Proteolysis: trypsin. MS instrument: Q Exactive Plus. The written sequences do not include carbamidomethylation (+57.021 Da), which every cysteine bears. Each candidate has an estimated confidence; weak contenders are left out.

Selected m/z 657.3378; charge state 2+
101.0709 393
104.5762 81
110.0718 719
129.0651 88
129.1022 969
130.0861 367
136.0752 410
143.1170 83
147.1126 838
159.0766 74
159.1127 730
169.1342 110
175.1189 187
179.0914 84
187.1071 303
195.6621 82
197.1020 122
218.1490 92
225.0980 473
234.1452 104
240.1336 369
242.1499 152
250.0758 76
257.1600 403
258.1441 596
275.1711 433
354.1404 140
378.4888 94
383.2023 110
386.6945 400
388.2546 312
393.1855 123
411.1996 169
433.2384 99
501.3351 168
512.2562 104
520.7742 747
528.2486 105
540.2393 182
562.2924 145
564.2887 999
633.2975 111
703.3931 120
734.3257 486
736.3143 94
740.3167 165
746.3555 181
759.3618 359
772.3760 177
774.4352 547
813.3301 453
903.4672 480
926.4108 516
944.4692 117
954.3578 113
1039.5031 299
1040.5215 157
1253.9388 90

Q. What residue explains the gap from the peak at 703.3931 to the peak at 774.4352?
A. Between the peaks lies a gap of 71.0421, matching alanine (A), for which the residue mass is 71.0371.

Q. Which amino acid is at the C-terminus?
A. Lysine (K).

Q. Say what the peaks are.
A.
147.1126 → y1+ +K
275.1711 → y2+ +Q
388.2546 → y3+ +L
501.3351 → y4+ +L
703.3931 → y6+ +SD
774.4352 → y7+ +A
903.4672 → y8+ +E
1040.5215 → y9+ +H
520.7742 → y9++
564.2887 → y10++ +S
187.1071 → b2+ +SV
411.1996 → b4+ +SH
540.2393 → b5+ +E
813.3301 → b8+ +ASD
926.4108 → b9+ +L
1039.5031 → b10+ +L
129.1022 → y1-H2O+
130.0861 → y1-NH3+
257.1600 → y2-H2O+
258.1441 → y2-NH3+
512.2562 → y9-NH3++
393.1855 → b4-H2O+
159.1127 → a2+
383.2023 → a4+
159.0766 → internal-AS
197.1020 → internal-SH-CO
225.0980 → internal-SH
242.1499 → internal-LQ
354.1404 → internal-SHE
101.0709 → imm. Q
110.0718 → imm. H

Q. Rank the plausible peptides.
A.
  SVSHEASDLLQK (prob. 99%)

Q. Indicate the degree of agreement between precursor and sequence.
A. Taking 657.3384 as the calculated m/z, the error equals -0.9 ppm.